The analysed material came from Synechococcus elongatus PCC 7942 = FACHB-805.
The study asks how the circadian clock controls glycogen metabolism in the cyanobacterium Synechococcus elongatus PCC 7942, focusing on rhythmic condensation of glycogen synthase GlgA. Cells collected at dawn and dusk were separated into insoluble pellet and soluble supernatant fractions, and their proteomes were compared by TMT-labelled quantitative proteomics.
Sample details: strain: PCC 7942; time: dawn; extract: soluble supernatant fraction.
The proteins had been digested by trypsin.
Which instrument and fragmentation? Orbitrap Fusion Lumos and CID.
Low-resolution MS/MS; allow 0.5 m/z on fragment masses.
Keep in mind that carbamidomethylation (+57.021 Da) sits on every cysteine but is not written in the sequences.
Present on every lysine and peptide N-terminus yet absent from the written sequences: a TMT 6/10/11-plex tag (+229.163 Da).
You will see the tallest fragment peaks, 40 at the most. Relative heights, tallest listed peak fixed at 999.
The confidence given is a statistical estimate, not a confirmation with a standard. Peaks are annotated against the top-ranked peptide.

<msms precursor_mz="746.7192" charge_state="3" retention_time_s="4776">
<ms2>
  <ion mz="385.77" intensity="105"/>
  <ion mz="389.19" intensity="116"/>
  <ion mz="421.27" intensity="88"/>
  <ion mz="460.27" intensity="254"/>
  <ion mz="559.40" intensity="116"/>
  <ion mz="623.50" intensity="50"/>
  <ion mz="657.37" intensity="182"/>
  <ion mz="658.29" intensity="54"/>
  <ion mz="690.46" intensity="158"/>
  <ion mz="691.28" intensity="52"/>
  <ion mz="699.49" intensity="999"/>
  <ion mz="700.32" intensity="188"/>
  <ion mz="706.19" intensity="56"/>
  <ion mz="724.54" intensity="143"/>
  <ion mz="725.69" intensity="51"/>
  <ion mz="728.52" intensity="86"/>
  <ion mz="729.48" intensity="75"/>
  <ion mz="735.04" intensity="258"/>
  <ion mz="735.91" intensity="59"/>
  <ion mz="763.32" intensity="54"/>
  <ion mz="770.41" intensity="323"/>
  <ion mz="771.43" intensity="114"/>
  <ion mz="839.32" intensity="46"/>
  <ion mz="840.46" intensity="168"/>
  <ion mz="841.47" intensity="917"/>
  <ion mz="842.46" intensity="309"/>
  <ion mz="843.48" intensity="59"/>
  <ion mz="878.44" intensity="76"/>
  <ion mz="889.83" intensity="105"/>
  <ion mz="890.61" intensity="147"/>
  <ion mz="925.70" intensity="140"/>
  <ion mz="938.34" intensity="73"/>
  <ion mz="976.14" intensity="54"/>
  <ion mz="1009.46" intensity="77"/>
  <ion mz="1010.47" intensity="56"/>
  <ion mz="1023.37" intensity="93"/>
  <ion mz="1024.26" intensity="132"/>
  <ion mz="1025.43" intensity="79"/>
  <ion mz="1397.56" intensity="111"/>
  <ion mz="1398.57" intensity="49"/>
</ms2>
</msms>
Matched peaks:
385.77  b(6)^2
389.19  y(3)
421.27  b(7)^2
460.27  y(4)
559.40  y(5)
657.37  b(5)
658.29  b(5)+i
690.46  y(13)-H2O^2
699.49  y(13)^2
735.04  y(14)^2
763.32  y(7)
770.41  b(6)
771.43  b(6)+i
840.46  b(15)^2
841.47  b(7)
842.46  b(7)+i
878.44  y(8)
889.83  b(16)^2
925.70  b(17)^2
976.14  b(18)^2
1009.46  y(9)
1010.47  y(9)+i
1397.56  y(13)
1398.57  y(13)+i
Possible sequences:
  AGADIIAPSGM[Oxidation]MDGFVATIR, probability 0.70
  AGADIIAPSGMM[Oxidation]DGFVATIR, probability 0.30
Protein match: Delta-aminolevulinic acid dehydratase (hemB, P43087); Protein positions: 160-179; Species: Synechococcus elongatus; Measured neutral mass: 2237.136 Da